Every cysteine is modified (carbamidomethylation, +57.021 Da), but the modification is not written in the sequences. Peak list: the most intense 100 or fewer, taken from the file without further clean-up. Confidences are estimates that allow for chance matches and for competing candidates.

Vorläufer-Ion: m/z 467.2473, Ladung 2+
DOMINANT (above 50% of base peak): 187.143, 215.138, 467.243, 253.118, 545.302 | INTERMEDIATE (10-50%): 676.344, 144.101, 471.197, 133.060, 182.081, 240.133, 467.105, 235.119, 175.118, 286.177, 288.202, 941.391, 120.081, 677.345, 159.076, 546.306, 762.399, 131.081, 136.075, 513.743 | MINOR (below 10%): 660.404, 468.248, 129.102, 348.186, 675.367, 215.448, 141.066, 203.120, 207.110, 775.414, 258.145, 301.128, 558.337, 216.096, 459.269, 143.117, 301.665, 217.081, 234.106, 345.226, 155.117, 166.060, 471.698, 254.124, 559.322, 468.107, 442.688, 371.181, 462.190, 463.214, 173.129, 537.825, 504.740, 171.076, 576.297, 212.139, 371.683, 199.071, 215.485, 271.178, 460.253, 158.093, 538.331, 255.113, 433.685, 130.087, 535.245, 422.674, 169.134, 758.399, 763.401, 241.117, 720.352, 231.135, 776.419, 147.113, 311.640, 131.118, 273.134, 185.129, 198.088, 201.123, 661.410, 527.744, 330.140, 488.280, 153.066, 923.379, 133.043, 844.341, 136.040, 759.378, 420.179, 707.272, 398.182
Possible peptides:
1) GTVMGAELR (0.50)
2) GTVMGAEIR (0.50)
Fragment annotation for the leading candidate: 467.243: precursor++, 545.302: y5, 676.344: y6, 240.133: b3-H2O, 175.118: y1, 288.202: y2, 677.345: y6 M+1, 159.076: b2, 546.306: y5 M+1, 131.081: a2, 141.066: b2-H2O, 775.414: y7, 258.145: b3, 371.181: b4-H2O, 271.178: y2-NH3, 158.093: y1-NH3, 776.419: y7 M+1, 488.280: y4, 759.378: b8

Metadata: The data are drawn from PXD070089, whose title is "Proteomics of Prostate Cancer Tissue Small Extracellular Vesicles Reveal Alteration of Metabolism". Material from Mus musculus was analysed. sEVs isolated by ultracentrifugation with an iodixanol cushion; urea lysis, reduction and alkylation, acetone precipitation, trypsin digestion, C18 desalting; label-free LC-MS/MS on a Q Exactive HF. Sample details: material: prostate tissue small extracellular vesicles; extract: ultracentrifugation with iodixanol density cushion. Digested with trypsin. Peptides were fragmented with HCD and the spectra were recorded on Q Exactive HF.